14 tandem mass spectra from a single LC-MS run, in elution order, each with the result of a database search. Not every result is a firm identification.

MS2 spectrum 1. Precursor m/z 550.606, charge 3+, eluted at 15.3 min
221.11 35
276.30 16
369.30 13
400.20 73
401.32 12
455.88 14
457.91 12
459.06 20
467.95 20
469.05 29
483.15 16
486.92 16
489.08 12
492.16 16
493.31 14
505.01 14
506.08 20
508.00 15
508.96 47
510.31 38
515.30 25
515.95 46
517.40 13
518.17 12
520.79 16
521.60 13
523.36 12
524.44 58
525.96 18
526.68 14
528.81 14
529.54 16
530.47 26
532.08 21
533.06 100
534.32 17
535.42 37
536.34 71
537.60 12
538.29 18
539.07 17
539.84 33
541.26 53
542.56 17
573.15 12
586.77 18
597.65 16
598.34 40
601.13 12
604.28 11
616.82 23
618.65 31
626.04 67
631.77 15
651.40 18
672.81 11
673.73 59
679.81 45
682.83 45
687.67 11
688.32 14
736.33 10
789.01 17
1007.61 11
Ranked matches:
1. [Carbamidomethyl]-TQQHYYEKDPKR (confidence 50%)
Peak annotations: 400.20 = y3 | 401.32 = y3 iso1 | 515.30 = y4 | 534.32 = b4-18 | 618.65 = y9^2+ | 626.04 = b9^2+ | 682.83 = y10^2+ | 1007.61 = b7

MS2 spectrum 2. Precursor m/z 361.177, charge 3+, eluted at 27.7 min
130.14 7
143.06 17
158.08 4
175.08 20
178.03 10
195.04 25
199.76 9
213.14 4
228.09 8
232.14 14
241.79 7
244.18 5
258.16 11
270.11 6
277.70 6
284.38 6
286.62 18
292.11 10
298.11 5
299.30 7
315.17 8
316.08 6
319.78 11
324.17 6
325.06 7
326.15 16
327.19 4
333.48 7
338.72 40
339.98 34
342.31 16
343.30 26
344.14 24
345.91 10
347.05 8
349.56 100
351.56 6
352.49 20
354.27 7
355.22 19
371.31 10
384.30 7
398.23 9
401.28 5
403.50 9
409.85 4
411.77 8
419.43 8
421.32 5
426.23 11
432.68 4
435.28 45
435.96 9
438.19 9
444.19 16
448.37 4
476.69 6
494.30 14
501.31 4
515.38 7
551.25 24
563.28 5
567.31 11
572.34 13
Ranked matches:
1. GHEWGVTT[Dehydrated]GR (confidence 80%)
2. GHEWGVT[Dehydrated]TGR (confidence 10%)
The fragments leave the site open.
Peak annotations (best match): 175.08 = y1 | 195.04 = b2 | 232.14 = y2 | 258.16 = y5^2+ | 286.62 = y6^2+ | 298.11 = y3-17 | 315.17 = y3 | 324.17 = b3 | 355.22 = precursor-18^3+ | 384.30 = b7^2+ | 398.23 = y4-18 | 435.28 = y8-18^2+ | 444.19 = y8^2+ | 515.38 = y5 | 567.31 = b5 | 572.34 = y6

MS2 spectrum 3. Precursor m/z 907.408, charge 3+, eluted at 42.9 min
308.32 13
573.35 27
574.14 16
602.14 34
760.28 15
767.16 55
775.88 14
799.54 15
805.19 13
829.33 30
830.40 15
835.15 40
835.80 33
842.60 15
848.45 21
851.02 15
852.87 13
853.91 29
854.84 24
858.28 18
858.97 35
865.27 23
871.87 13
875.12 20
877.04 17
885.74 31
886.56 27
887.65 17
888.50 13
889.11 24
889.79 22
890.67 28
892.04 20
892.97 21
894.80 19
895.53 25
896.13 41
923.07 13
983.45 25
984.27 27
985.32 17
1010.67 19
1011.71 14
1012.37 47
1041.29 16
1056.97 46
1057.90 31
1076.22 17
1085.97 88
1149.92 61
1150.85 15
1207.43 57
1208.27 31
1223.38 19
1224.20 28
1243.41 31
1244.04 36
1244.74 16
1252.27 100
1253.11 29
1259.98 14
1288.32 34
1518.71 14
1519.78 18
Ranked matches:
1. C[Carbamidomethyl]FDK[Carbamidomethyl]FC[Carbamidomethyl]ANTC[Carbamidomethyl]VDC[Carbamidomethyl]RKPISADAK (confidence 25%)
2. C[Carbamidomethyl]FD[Carbamidomethyl]KFC[Carbamidomethyl]ANTC[Carbamidomethyl]VDC[Carbamidomethyl]RKPISADAK (confidence 10%)
The fragments leave the site open.
Peak annotations (best match): 760.28 = y13^2+ | 767.16 = y19^3+ or b18-18^3+ | 805.19 = y20^3+ | 829.33 = y8 | 830.40 = y8 iso1 | 835.15 = b20^3+ | 858.97 = b21^3+ or y15-18^2+ | 983.45 = y17^2+ | 1010.67 = b15^2+ | 1056.97 = y18^2+ | 1149.92 = y19^2+ | 1207.43 = y20^2+ | 1252.27 = b20^2+ | 1519.78 = y13

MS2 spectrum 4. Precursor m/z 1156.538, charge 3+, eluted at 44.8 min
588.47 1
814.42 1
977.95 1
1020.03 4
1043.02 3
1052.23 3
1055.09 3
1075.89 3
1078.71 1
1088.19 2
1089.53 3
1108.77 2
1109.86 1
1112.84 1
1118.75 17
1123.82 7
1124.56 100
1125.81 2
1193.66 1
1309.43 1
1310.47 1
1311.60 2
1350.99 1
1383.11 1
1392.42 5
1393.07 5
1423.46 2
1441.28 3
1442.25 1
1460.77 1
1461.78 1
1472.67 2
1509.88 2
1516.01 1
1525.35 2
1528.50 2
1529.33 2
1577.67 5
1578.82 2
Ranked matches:
1. HALEHPEPES[Phospho]EQNGLERPGSGRETPQPIPAQ (confidence 35%)
2. HALEHPEPESEQNGLERPGS[Phospho]GRETPQPIPAQ (confidence 20%)
3. HALEHPEPESEQNGLERPGSGRET[Phospho]PQPIPAQ (confidence 15%)
The fragments leave the site open.
Peak annotations (best match): 1118.75 = y10-18 | 1577.67 = b28^2+

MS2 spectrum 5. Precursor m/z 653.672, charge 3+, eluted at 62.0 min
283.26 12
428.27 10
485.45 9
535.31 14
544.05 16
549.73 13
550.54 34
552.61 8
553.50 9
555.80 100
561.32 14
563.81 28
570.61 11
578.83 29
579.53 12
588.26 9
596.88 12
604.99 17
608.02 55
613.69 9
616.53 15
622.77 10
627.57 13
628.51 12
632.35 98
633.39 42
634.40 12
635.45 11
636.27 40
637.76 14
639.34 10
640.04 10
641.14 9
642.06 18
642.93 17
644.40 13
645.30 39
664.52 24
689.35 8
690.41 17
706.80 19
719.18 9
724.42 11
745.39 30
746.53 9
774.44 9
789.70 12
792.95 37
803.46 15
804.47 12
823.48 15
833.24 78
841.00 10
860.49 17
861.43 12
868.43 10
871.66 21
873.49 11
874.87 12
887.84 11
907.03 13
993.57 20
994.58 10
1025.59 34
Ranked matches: no reliable match

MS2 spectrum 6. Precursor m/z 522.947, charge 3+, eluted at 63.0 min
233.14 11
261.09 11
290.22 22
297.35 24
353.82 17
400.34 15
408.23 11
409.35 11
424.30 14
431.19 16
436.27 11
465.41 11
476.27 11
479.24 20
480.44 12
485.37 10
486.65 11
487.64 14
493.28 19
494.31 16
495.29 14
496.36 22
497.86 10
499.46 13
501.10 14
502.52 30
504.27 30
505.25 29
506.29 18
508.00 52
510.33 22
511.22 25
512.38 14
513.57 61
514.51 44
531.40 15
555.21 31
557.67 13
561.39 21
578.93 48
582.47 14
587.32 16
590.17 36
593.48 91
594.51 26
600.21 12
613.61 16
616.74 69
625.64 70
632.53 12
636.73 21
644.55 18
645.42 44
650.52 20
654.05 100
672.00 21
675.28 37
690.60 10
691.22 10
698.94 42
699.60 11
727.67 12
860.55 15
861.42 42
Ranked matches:
1. [Carbamidomethyl]-LFQADNDLPVHLK (confidence 45%)
2. LFQAD[Carbamidomethyl]NDLPVHLK (confidence 15%)
3. LFQADND[Carbamidomethyl]LPVHLK (confidence 10%)
The fragments leave the site open.
Peak annotations (best match): 290.22 = a2 | 353.82 = y6^2+ | 431.19 = b7^2+ | 496.36 = y4 | 561.39 = y10^2+ | 593.48 = y5 | 594.51 = y5 iso1 | 625.64 = y11^2+ | 698.94 = y12^2+ | 861.42 = b7

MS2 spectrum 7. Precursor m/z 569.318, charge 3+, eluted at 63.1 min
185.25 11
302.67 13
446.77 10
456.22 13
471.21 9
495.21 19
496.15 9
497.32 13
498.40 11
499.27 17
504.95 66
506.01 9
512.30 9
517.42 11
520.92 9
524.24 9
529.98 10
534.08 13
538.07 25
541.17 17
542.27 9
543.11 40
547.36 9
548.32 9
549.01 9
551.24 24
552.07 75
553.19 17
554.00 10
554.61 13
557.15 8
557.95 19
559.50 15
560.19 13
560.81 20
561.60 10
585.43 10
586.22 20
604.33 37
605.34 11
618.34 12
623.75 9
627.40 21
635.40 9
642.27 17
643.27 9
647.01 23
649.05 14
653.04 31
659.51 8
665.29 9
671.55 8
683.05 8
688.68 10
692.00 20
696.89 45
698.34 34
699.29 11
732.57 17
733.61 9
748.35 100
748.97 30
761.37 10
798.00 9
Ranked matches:
1. [Carbamidomethyl]-GQDIKVPPPLPQFGR (confidence 45%)
2. GQD[Carbamidomethyl]IKVPPPLPQFGR (confidence 15%)
The fragments leave the site open.
Peak annotations (best match): 446.77 = b8^2+ | 456.22 = y8^2+ | 471.21 = b4 | 495.21 = b9^2+ | 504.95 = y9^2+ | 552.07 = b10^2+ | 554.61 = y10^2+ | 604.33 = y5 | 605.34 = y5 iso1 | 618.34 = y11^2+ | 698.34 = b6 | 699.29 = b6 iso1 | 732.57 = y13^2+

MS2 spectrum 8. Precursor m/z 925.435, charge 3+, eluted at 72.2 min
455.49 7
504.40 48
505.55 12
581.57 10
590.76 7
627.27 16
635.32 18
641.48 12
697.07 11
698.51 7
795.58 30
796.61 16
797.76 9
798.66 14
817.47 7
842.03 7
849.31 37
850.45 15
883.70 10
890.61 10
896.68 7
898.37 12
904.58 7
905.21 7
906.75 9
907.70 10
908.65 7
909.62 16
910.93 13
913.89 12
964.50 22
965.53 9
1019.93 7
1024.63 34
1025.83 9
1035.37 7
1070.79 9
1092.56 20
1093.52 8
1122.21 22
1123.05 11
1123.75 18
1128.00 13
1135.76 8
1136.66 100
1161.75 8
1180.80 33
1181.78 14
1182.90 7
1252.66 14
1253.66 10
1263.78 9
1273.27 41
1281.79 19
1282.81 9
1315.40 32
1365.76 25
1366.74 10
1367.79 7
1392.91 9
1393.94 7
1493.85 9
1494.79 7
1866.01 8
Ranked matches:
1. M[Oxidation]T[Dehydrated]PSGYTLDQC[Carbamidomethyl]IQTGVDNPGHPFIK (confidence 40%)
2. M[Oxidation]TPS[Dehydrated]GYTLDQC[Carbamidomethyl]IQTGVDNPGHPFIK (confidence 25%)
3. M[Oxidation]TPSGYT[Dehydrated]LDQC[Carbamidomethyl]IQTGVDNPGHPFIK (confidence 10%)
4. MTP[Oxidation]S[Dehydrated]GYTLDQC[Carbamidomethyl]IQTGVDNPGHPFIK (confidence 10%)
The fragments leave the site open.
Peak annotations (best match): 455.49 = y8^2+ | 504.40 = y4 | 505.55 = y4 iso1 | 635.32 = b6 | 641.48 = y5 | 698.51 = y6 | 795.58 = y7 | 796.61 = y7 iso1 | 817.47 = b15-18^2+ | 842.03 = y15^2+ | 909.62 = y8 | 964.50 = b9 | 965.53 = b9 iso1 | 1019.93 = y18^2+ | 1024.63 = y9 | 1070.79 = y19^2+ | 1092.56 = b10 | 1093.52 = b10 iso1 | 1123.75 = y10 | 1180.80 = y11 or y21^2+ | 1252.66 = b11 | 1253.66 = b11 iso1 | 1263.78 = y12-18 or y23-18^2+ | 1281.79 = y12 | 1282.81 = y12 iso1 | 1365.76 = b12 | 1366.74 = b12 iso1 | 1493.85 = b13 | 1494.79 = b13 iso1 | 1866.01 = b17

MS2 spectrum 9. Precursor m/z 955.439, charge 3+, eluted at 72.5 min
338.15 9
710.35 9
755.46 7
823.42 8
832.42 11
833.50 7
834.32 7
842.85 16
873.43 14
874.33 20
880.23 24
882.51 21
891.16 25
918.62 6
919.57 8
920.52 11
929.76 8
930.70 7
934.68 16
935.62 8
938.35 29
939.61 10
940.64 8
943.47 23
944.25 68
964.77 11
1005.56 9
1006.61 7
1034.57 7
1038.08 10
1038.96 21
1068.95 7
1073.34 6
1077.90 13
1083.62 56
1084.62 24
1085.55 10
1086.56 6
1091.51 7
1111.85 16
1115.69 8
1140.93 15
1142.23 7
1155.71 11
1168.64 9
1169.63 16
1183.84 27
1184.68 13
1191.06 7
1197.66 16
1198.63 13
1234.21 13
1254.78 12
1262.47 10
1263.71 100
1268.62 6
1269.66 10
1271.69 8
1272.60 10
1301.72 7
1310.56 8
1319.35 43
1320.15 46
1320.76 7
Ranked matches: unidentified

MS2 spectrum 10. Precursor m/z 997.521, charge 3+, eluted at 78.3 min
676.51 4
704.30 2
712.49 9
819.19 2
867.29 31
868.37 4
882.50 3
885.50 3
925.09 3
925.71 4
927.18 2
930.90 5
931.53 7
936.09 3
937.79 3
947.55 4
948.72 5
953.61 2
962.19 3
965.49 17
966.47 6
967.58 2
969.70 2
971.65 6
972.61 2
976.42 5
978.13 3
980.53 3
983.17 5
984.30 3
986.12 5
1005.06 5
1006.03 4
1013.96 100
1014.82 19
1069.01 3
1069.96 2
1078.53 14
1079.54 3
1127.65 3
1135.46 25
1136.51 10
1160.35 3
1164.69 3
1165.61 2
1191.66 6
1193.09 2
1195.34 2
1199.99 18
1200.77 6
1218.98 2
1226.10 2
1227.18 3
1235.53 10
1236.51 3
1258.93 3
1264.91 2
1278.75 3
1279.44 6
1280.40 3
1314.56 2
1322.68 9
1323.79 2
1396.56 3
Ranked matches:
1. SLFSSAENEPPVPLVGNW[Dioxidation]RPPQPVKGR (confidence 35%)
Peak annotations: 712.49 = y12^2+ | 867.29 = y15^2+ | 965.49 = b9 | 966.47 = b9 iso1 | 1013.96 = y18^2+ | 1078.53 = y19^2+ | 1135.46 = y20^2+ | 1199.99 = y21^2+ | 1235.53 = y22^2+ or y10-17 | 1322.68 = y24^2+

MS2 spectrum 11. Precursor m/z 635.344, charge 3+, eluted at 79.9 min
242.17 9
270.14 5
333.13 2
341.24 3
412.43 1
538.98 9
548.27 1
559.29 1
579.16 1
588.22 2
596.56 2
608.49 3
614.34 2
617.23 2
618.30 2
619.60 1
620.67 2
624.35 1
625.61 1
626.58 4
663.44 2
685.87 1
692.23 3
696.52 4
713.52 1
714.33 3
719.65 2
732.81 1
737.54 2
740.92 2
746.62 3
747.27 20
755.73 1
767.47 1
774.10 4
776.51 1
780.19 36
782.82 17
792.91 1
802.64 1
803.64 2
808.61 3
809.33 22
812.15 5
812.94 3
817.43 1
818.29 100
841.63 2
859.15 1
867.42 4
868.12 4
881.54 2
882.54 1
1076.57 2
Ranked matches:
1. [Carbamidomethyl]-IVAATLSDPELFKEWK (confidence 85%)
Peak annotations: 242.17 = a2 | 270.14 = b2 | 341.24 = b3 | 538.98 = y8^2+ | 608.49 = b6-18 | 626.58 = b6 | 696.52 = y11^2+ | 747.27 = y12^2+ | 782.82 = y13^2+ | 809.33 = y14-18^2+ or y14-17^2+ | 818.29 = y14^2+ | 867.42 = y15^2+

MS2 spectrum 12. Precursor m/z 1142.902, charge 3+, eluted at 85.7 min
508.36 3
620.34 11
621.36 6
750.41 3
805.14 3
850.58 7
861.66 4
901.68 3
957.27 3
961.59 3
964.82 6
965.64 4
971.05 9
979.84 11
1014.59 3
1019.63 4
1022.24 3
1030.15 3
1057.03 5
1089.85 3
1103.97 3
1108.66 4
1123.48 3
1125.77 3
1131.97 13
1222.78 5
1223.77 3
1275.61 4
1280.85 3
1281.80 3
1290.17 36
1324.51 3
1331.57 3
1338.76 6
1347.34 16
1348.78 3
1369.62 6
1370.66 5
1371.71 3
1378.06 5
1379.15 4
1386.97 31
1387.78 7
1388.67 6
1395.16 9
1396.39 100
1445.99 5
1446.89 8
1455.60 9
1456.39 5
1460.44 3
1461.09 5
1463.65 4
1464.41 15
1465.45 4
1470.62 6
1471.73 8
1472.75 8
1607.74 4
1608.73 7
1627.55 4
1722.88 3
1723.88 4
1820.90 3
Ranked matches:
1. C[Carbamidomethyl]VIKHPN[Deamidated]GTQETILLNHTFNETQIEWFR (confidence 40%)
2. C[Carbamidomethyl]VIKHPNGTQETILLNHTFN[Deamidated]ETQIEWFR (confidence 30%)
3. C[Carbamidomethyl]VIKHPNGTQETILLN[Deamidated]HTFNETQIEWFR (confidence 15%)
The fragments leave the site open.
Peak annotations (best match): 508.36 = y3 | 620.34 = b5-18 or y4-17 | 750.41 = y5 | 961.59 = y7-18 | 1108.66 = y8 | 1222.78 = y9 | 1223.77 = y9 iso1 | 1348.78 = b12-18 | 1369.62 = y10 | 1370.66 = y10 iso1 | 1395.16 = y23^2+ | 1455.60 = y24-17^2+ | 1460.44 = b25^2+ | 1470.62 = y11 | 1607.74 = y12

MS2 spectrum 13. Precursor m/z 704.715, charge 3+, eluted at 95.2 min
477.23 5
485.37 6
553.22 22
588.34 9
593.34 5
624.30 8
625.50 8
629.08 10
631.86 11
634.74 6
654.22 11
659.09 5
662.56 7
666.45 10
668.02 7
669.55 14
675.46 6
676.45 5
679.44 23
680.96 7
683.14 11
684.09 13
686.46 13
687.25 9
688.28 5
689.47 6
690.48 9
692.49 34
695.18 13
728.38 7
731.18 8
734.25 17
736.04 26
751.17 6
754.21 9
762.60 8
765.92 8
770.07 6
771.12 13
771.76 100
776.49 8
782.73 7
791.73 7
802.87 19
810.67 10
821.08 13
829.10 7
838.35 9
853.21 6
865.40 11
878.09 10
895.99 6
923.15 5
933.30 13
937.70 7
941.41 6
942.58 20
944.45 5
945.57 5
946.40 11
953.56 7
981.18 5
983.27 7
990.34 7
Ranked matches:
1. EVENVAITALEGLK[Carbamidomethyl]GDLAGR (confidence 30%)
2. EVENVAITALE[Carbamidomethyl]GLKGDLAGR (confidence 25%)
3. EVENVAITALEGLKGD[Carbamidomethyl]LAGR (confidence 15%)
The fragments leave the site open.
Peak annotations (best match): 553.22 = b5-18 | 588.34 = y6 | 593.34 = y11^2+ | 624.30 = b6-18 | 629.08 = y12^2+ | 679.44 = y13^2+ | 736.04 = y14^2+ | 771.76 = y15^2+ | 821.08 = y16^2+ | 838.35 = b8-18 | 878.09 = y17^2+ | 942.58 = y18^2+

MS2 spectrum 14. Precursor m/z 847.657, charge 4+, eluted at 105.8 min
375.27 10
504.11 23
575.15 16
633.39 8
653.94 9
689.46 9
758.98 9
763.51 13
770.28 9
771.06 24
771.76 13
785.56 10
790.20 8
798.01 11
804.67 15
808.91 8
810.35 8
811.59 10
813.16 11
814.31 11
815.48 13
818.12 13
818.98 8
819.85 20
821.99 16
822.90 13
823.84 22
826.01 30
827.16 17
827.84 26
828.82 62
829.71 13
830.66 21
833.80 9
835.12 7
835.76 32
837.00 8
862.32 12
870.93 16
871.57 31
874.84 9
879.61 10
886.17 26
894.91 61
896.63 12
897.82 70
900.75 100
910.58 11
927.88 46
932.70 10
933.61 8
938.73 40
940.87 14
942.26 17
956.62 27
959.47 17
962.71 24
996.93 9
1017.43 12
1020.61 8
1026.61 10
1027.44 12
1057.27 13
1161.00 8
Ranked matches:
1. C[Pyro-carbamidomethyl]C[Carbamidomethyl]AEANPPAC[Carbamidomethyl]YGTVLAEFQPLVEEPKNLVK (confidence 40%)
Peak annotations: 375.27 = b3 | 504.11 = b4 | 575.15 = b5 | 771.06 = y13^2+ | 810.35 = y7-17 | 815.48 = b15-18^2+ | 835.76 = y22^3+ or y14^2+ | 870.93 = y15^2+ | 900.75 = y24^3+ | 927.88 = y16^2+ | 938.73 = y25^3+ | 956.62 = y8

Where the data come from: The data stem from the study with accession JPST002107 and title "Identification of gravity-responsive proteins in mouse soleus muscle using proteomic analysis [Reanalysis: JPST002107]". Species of origin: Mus musculus. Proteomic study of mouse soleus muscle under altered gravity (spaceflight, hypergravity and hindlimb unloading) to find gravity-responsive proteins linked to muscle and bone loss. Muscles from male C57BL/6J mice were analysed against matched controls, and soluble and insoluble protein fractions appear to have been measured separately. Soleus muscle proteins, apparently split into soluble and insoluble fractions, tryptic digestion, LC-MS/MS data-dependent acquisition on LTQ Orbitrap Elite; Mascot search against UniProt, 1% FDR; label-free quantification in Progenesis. Recorded for this sample: strain: C57BL/6J; material: soleus muscle; treatment: hypergravity. Protease used: trypsin. The instrument in this experiment was LTQ Orbitrap Elite. Fragment masses are of low resolution, good to about 0.5 m/z.